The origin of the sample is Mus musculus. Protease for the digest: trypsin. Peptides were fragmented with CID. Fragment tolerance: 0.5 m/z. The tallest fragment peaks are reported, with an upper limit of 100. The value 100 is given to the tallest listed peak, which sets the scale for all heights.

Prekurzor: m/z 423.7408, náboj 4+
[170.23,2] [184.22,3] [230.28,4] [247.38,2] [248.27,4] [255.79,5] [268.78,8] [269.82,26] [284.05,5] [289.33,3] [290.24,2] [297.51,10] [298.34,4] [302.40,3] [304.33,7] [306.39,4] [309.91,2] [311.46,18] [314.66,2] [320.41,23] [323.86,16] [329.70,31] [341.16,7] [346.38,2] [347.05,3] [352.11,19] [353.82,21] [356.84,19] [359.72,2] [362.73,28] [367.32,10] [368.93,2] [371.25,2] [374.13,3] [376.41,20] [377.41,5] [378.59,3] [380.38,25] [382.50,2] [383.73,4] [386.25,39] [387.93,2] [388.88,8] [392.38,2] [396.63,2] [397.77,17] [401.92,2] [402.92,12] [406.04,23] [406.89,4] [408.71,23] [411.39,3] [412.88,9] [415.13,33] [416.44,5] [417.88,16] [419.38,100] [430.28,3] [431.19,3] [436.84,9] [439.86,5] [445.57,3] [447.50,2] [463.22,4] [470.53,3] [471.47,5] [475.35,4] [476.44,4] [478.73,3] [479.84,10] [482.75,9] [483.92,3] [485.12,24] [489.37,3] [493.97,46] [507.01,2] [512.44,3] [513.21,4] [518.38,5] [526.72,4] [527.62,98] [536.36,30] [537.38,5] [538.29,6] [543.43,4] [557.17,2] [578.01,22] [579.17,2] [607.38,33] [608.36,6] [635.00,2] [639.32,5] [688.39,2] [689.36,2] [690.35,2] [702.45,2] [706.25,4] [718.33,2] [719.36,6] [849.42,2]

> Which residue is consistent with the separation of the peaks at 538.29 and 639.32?
The gap amounts to 101.03; the matching residue is threonine (T) at residue mass 101.05.

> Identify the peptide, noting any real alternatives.
1. [TMT6plex]-HGNTPLHVAC[Carbamidomethyl]K[TMT6plex], probability 0.99

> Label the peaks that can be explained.
* 268.78 = y2^2
* 269.82 = b3^2
* 320.41 = b4^2
* 329.70 = b7^3
* 352.11 = y7^3
* 353.82 = y4^2
* 362.73 = b8^3
* 367.32 = b1
* 376.41 = y1
* 377.41 = y1 M+1
* 419.38 = prec-H2O^4
* 493.97 = b7^2
* 527.62 = y7^2
* 536.36 = y2
* 537.38 = y2 M+1
* 538.29 = b3
* 578.01 = y8^2
* 607.38 = y3
* 608.36 = y3 M+1
* 639.32 = b4
* 849.42 = b6

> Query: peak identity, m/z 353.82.
You are looking at y4^2 at m/z 353.82, which corresponds to the last 4 residues (VACK), charge 2+.

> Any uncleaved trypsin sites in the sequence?
No missed cleavages.